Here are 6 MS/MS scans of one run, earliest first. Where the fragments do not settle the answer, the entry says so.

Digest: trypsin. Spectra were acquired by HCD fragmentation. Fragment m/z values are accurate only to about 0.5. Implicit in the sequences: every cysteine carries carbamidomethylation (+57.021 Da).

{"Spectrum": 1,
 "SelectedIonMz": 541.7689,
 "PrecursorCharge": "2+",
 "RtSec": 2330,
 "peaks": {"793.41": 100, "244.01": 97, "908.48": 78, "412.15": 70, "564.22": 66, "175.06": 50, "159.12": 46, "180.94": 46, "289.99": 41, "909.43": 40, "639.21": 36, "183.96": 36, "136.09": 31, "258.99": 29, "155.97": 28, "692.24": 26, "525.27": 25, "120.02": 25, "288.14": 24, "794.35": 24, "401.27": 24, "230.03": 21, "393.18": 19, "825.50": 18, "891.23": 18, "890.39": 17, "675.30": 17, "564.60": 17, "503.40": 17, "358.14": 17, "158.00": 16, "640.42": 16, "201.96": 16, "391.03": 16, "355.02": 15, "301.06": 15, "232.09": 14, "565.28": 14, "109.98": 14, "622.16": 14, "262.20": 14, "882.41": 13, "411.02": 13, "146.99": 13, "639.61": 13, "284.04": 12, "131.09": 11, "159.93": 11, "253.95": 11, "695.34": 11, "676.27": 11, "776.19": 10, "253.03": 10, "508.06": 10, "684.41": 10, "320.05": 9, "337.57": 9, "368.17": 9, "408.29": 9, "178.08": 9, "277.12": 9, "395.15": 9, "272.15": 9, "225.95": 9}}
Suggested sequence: [Carbamyl]-MDTQYLLR, 0.80
Annotation: imm Y (136.09), a1 (146.99), y1-NH3 (158.00), y1 (175.06), y2 (288.14), b2 (289.99), b3 (391.03), y3 (401.27), y4 (564.22), y5-NH3 (675.30), y5 (692.24), y6 (793.41), y6 13C (794.35), b7-H2O or y7-H2O (890.39), y7 (908.48), y7 13C (909.43)

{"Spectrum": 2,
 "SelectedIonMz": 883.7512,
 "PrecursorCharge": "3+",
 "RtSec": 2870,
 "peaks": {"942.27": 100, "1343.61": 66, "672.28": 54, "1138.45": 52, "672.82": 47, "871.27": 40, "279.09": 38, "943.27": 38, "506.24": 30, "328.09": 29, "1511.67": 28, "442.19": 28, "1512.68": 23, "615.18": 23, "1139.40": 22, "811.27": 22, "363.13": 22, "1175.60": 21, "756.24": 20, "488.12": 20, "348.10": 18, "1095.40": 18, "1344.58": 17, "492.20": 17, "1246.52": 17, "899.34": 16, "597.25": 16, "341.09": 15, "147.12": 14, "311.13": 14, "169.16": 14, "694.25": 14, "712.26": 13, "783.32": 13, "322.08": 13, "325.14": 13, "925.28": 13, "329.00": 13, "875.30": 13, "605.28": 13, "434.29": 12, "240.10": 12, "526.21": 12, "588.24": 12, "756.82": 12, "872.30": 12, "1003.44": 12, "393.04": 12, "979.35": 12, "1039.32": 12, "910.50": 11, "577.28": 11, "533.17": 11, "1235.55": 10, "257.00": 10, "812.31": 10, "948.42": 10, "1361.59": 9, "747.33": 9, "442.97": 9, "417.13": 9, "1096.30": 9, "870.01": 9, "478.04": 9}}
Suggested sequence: [Carbamyl]-FHPDTDDAPVPAPAGDQKDVVASEK, 0.75
Annotation: y1 (147.12), b2 (328.09), y3 (363.13), y4-NH3 (417.13), y4 (434.29), y5 (533.17), y13++ (672.28), y7 (747.33), b6 (756.24), y15++ (756.82), b7 (871.27), b7 13C (872.30), y8 (875.30), b8 (942.27), b8 13C (943.27), y9 (1003.44), b9 (1039.32), b10 (1138.45), b10 13C (1139.40), y11 (1175.60), b11 (1235.55), y12 (1246.52), y13 (1343.61), y13 13C (1344.58), y15 (1511.67), y15 13C (1512.68)

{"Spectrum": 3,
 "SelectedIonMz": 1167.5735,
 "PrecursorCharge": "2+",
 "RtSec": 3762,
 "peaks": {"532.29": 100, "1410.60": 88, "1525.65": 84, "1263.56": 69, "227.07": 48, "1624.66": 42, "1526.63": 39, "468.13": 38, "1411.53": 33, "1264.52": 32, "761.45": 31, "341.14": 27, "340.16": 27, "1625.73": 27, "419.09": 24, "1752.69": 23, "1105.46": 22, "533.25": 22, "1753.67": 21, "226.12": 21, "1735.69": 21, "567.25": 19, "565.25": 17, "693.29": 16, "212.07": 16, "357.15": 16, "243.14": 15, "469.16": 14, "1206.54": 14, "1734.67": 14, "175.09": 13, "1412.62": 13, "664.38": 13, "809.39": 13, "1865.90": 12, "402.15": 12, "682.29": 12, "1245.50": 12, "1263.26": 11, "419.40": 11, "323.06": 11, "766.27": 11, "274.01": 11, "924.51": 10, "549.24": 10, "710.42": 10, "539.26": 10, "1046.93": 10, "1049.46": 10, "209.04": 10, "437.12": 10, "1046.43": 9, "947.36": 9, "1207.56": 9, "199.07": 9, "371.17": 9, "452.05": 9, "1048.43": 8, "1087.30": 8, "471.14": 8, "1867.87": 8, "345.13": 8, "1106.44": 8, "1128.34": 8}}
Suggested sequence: KNPELQVDFGTGTGEGGDIPFR, 0.99
Chemical formula: C102H156N28O35
Precursor mass error: +1.6 ppm
Share of listed intensity explained: 74%
Bonds covered: 16 of 21
Annotation: y1 (175.09), b2-NH3 (226.12), b2 (243.14), b3-NH3 (323.06), b3 (340.16), y3-NH3 (402.15), y3 (419.09), b4-NH3 (452.05), b4 (469.16), y4 (532.29), y4 13C (533.25), b5-NH3 (565.25), a6 (682.29), b6-NH3 (693.29), b6 (710.42), y7 (761.45), b7 (809.39), b8 (924.51), y9 (947.36), y20++ (1046.93), y10 (1048.43), y11 (1105.46), y11 13C (1106.44), b10 (1128.34), y12 (1206.54), y12 13C (1207.56), y13-H2O (1245.50), y13 (1263.56), y13 13C (1264.52), y14 (1410.60), y14 13C (1411.53), y15 (1525.65), y15 13C (1526.63), y16 (1624.66), y16 13C (1625.73), y17-H2O (1734.67), y17-NH3 (1735.69), y17 (1752.69), y17 13C (1753.67), y18 (1865.90)

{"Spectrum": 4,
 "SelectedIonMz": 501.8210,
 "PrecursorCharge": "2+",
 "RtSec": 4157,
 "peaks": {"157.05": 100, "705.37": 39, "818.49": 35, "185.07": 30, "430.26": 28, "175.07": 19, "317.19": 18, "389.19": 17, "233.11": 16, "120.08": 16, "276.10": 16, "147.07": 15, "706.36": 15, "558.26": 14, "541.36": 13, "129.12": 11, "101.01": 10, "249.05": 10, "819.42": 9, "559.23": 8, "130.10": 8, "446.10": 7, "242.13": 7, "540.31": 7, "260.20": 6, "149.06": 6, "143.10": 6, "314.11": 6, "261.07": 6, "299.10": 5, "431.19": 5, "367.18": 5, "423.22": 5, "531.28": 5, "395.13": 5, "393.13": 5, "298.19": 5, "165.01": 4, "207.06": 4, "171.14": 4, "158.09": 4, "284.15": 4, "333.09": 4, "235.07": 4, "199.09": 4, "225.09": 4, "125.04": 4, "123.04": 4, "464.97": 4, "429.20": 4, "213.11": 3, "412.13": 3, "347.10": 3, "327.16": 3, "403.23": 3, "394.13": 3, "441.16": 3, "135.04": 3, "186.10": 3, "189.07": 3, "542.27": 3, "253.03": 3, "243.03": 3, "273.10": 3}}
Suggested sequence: AILFQLGIK, 0.99
Chemical formula: C49H83N11O11
Precursor mass error: +0.1 ppm
Share of listed intensity explained: 59%
Bonds covered: 7 of 8
Annotation: imm F (120.08), y1-H2O (129.12), y1 (147.07), a2 (157.05), b2 (185.07), y2-H2O (242.13), y2 (260.20), b3 (298.19), y3 (317.19), y4 (430.26), y4 13C (431.19), y5-H2O (540.31), y5-NH3 (541.36), y5-NH3 13C (542.27), y5 (558.26), y6 (705.37), y6 13C (706.36), y7 (818.49), y7 13C (819.42)

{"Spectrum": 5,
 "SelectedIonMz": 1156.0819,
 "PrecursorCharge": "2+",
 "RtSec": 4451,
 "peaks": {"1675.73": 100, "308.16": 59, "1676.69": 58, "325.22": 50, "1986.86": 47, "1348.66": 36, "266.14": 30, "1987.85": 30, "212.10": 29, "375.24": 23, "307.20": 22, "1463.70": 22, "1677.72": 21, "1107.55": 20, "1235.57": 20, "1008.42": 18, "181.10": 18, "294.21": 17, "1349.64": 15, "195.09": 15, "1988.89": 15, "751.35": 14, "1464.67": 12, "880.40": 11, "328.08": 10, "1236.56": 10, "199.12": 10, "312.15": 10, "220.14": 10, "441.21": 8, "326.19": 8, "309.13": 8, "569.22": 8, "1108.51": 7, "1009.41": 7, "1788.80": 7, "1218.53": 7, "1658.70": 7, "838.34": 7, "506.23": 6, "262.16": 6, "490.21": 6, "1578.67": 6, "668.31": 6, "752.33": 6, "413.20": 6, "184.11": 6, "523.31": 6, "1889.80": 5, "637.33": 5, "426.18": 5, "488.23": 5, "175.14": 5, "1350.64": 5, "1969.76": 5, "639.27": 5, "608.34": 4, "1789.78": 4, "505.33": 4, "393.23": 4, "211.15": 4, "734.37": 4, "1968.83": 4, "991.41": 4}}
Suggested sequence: NPLPTLPDDIQVQENFDLSR, 0.99
Chemical formula: C101H159N27O35
Precursor mass error: +0.0 ppm
Share of listed intensity explained: 78%
Bonds covered: 18 of 19
Annotation: y1 (175.14), a2 (184.11), b2-NH3 (195.09), b2 (212.10), y2 (262.16), b3-H2O (307.20), b3-NH3 (308.16), b3 (325.22), y3 (375.24), y4 (490.21), b5-H2O (505.33), b5-NH3 (506.23), b5 (523.31), a6 (608.34), y5 (637.33), y6-NH3 (734.37), y6 (751.35), y6 13C (752.33), y14++ (838.34), y7 (880.40), y8-NH3 (991.41), y8 (1008.42), y8 13C (1009.41), y9 (1107.55), y9 13C (1108.51), y10-NH3 (1218.53), y10 (1235.57), y10 13C (1236.56), y11 (1348.66), y11 13C (1349.64), y12 (1463.70), y12 13C (1464.67), y13 (1578.67), y14-NH3 (1658.70), y14 (1675.73), y14 13C (1676.69), y15 (1788.80), y15 13C (1789.78), y16 (1889.80), y17-H2O (1968.83), y17-H2O 13C (1969.76), y17 (1986.86), y17 13C (1987.85)

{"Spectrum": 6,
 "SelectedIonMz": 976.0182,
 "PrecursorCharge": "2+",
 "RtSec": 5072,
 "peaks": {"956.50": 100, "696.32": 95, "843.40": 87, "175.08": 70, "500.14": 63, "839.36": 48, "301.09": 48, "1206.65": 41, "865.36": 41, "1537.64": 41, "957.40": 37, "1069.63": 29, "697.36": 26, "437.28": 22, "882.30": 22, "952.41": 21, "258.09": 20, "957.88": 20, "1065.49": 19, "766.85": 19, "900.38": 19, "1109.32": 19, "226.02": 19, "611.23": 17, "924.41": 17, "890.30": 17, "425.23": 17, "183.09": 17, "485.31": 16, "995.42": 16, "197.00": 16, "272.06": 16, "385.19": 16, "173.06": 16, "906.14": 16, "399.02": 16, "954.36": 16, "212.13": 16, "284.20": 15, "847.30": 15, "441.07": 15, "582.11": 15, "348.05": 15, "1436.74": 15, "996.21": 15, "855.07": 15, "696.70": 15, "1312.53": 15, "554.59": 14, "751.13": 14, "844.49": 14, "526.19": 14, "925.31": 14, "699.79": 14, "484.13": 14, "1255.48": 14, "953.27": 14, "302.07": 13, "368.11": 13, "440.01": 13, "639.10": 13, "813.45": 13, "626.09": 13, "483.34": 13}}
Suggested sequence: [Carbamyl]-SLGLTDDHIIFPVPIDR, 0.75
Annotation: y1 (175.08), b2-H2O (226.02), y2-H2O (272.06), b3 (301.09), y3-H2O (385.19), y4 (500.14), y6 (696.32), y7 (843.40), y7 13C (844.49), b8 (882.30), y8 (956.50), y8 13C (957.40), b9 (995.42), y9 (1069.63), y10 (1206.65), b11 (1255.48), y12 (1436.74), y13 (1537.64)